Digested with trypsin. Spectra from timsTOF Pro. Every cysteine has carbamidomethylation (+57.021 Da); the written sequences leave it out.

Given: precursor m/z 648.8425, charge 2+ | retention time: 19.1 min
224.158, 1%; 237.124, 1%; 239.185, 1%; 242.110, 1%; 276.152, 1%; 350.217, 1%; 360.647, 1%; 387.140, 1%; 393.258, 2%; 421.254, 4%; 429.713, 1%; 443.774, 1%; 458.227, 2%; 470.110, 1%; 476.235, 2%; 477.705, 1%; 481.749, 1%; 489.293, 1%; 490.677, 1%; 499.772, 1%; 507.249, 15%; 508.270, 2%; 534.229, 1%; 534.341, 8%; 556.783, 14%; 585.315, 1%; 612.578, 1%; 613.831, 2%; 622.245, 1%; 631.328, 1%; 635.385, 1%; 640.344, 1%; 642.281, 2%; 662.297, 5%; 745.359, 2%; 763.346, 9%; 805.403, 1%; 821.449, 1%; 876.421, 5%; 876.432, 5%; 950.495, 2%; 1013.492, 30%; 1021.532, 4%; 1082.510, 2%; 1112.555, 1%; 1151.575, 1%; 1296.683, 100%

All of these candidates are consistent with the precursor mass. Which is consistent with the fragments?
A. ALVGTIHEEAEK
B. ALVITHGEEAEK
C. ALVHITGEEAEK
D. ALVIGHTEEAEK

Answer: C (ALVHITGEEAEK).

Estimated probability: 99%
Ions assigned: 276.152 is y2; 476.235 is y4; 662.297 is y6; 763.346 is y7; 876.432 is y8; 1013.492 is y9; 507.249 is y9++; 1112.555 is y10; 556.783 is y10++; 421.254 is b4; 534.341 is b5; 635.385 is b6; 821.449 is b8; 950.495 is b9; 1021.532 is b10; 458.227 is y4-H2O; 429.713 is y8-H2O++; 393.258 is a4; 1296.683 is parent; 350.217 is int LVH